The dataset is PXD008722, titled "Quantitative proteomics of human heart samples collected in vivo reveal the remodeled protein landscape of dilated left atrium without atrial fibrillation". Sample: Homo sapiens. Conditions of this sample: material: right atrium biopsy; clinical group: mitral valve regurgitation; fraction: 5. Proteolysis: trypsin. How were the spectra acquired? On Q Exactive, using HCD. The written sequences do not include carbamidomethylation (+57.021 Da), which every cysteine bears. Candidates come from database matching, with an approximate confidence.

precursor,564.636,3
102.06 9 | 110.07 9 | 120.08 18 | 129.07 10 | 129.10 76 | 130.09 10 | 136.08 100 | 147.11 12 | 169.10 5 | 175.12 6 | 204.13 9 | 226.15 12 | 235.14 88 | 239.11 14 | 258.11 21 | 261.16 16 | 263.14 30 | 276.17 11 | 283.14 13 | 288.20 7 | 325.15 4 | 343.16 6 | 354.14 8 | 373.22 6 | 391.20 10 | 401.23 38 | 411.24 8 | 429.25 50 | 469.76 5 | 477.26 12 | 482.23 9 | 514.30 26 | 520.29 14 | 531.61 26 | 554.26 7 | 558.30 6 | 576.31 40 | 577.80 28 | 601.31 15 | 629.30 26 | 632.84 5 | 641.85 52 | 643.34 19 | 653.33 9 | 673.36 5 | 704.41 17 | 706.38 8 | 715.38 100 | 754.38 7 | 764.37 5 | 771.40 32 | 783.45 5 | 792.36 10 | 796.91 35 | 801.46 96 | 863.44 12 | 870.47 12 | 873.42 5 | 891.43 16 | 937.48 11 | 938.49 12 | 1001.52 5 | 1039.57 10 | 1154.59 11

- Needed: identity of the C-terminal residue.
  Lysine, K.

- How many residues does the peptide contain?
  15 residues.

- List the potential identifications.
  VYFKDTHPKFPAGGK
Estimated probability: 0.99
Close rivals: -

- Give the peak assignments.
  110.07 is imm. H; 120.08 is imm. F; 129.07 is int. AG; 129.10 is y1-H2O; 130.09 is y1-NH3; 136.08 is imm. Y; 147.11 is y1; 169.10 is int. PA; 204.13 is y2; 226.15 is int. PK; 235.14 is a2; 239.11 is int. TH; 261.16 is y3; 263.14 is b2; 276.17 is int. FK; 354.14 is int. DTH; 373.22 is int. PKF; 391.20 is int. FKD; 401.23 is y8++; 429.25 is y5; 469.76 is y9++; 477.26 is y13+++; 482.23 is int. KDTH; 520.29 is y10++; 531.61 is y14+++; 554.26 is int. YFKD; 576.31 is y6; 577.80 is y11++; 632.84 is y12-H2O++; 641.85 is y12++; 653.33 is b5; 704.41 is y7; 706.38 is y13-H2O++; 715.38 is y13++; 754.38 is b6; 796.91 is y14++; 801.46 is y8; 863.44 is a7; 873.42 is b7-H2O; 891.43 is b7; 1039.57 is y10; 1154.59 is y11